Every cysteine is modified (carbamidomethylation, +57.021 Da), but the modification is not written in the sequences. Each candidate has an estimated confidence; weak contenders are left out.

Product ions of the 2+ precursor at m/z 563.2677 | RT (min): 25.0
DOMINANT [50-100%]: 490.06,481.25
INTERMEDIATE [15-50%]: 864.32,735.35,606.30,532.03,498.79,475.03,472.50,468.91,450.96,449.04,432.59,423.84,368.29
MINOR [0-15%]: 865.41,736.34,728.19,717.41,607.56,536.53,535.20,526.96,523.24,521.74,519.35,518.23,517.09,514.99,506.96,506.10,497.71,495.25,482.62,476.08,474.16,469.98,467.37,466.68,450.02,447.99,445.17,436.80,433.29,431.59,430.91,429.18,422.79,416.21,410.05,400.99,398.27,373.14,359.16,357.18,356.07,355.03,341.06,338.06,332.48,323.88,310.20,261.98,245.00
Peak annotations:
  261.98 y2
  728.19 y6
  506.96 y8²⁺
  398.27 b3
  535.20 b4
  606.30 b5
  735.35 b6
  368.29 b6²⁺
  864.32 b7
  490.06 b8²⁺
  245.00 y2-NH3
  373.14 y3-H2O
  518.23 b4-NH3
  717.41 b6-H2O
  736.34 b6 M+1
  865.41 b7 M+1
Candidate: (ac)-AKRHAEENE, probability 0.99
Monoisotopic mass: 1124.5210 Da; Precursor error: -0.2 ppm; Bonds covered: 7 of 8; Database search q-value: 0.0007; Organism: Schizosaccharomyces pombe; Observed mass: 1124.521 Da; Order not fixed by the main ion series: K2-R3

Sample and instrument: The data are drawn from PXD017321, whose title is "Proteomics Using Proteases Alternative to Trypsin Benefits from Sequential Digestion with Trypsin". This one is from Schizosaccharomyces pombe OY26. Recorded for this sample: strain: oy26; material: whole cell lysate; extract: in-gel digest with AspN. For digestion, Asp-N was used. Run on LTQ Orbitrap Elite, fragmented with CID. MS2 resolution: low (0.5 m/z tolerance).